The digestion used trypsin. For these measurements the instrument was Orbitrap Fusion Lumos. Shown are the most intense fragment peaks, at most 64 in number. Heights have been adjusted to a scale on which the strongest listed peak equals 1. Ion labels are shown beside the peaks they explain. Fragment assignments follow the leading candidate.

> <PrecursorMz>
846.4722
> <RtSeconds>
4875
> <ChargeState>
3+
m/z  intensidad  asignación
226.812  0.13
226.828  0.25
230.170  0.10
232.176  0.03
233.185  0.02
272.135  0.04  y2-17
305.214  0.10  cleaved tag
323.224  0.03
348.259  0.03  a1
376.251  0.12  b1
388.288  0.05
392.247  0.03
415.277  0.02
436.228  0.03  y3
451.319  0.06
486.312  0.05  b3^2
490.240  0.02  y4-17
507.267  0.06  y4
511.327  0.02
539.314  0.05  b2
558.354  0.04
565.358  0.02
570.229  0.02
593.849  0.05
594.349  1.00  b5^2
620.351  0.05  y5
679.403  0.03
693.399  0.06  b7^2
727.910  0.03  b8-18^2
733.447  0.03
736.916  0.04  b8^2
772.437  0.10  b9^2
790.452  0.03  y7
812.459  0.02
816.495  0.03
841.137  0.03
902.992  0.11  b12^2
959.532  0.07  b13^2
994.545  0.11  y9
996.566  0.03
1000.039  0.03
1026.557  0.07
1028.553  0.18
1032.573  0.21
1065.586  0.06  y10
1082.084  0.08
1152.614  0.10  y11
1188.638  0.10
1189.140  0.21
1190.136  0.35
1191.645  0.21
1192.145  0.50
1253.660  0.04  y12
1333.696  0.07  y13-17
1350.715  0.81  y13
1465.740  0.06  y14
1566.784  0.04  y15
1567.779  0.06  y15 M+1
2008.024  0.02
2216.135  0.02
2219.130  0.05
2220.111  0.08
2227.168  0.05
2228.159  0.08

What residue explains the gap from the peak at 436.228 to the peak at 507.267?
With a residue mass of 71.037, alanine (A) matches the gap of 71.039.

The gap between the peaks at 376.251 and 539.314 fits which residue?
A gap of 163.063 fits tyrosine (Y), residue mass 163.063.

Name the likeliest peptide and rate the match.
[+304.2071]-AYK[+304.2071]TDPTSAFGGIIAFNR
Confidence: almost certain, 99%
Also possible: n/a

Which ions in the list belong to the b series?
b1, b2, b3, b5, b7, b8, b9, b12 and b13.

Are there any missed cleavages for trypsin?
Yes, 1: after K3.

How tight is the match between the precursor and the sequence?
+0.5 ppm, based on a calculated m/z of 846.4718.

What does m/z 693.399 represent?
That's b7^2 at m/z 693.399, in other words the first 7 residues (AYKTDPT), charge 2+.